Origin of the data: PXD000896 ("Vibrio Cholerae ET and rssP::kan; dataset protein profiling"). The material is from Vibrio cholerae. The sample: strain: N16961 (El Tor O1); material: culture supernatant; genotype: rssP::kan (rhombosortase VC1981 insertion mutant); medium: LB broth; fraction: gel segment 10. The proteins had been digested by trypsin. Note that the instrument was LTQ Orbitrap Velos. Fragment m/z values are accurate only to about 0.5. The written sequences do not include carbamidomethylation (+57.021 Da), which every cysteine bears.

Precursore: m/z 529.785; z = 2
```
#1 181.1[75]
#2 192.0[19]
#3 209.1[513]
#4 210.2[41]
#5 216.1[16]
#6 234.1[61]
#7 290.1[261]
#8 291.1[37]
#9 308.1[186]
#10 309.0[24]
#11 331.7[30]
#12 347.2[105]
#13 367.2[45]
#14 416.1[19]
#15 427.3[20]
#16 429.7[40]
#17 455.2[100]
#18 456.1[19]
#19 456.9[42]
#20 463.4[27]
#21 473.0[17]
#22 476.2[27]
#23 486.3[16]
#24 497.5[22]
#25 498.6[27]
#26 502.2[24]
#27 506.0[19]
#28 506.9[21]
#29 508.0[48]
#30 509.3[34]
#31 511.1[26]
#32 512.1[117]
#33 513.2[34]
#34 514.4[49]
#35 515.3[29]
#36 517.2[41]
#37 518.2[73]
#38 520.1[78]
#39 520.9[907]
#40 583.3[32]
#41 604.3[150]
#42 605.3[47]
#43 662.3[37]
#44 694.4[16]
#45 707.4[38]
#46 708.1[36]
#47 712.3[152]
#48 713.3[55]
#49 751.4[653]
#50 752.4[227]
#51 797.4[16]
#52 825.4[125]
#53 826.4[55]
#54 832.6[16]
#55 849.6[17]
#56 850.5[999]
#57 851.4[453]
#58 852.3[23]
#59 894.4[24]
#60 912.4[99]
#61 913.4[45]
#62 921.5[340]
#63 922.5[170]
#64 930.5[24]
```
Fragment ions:
234.1 → y2
347.2 → y3
476.2 → y4
604.3 → y6
751.4 → y7
850.5 → y8
921.5 → y9
209.1 → b2
308.1 → b3
455.2 → b4
583.3 → b6
712.3 → b7
825.4 → b8
912.4 → b9
290.1 → b3-H2O
894.4 → b9-H2O
181.1 → a2
427.3 → a4
520.9 → precursor-H2O^2
456.1 → b4 iso1
605.3 → y6 iso1
713.3 → b7 iso1
752.4 → y7 iso1
826.4 → b8 iso1
851.4 → y8 iso1
913.4 → b9 iso1
922.5 → y9 iso1
Leading candidate: HAVFGAELSK - high
Modifications: none | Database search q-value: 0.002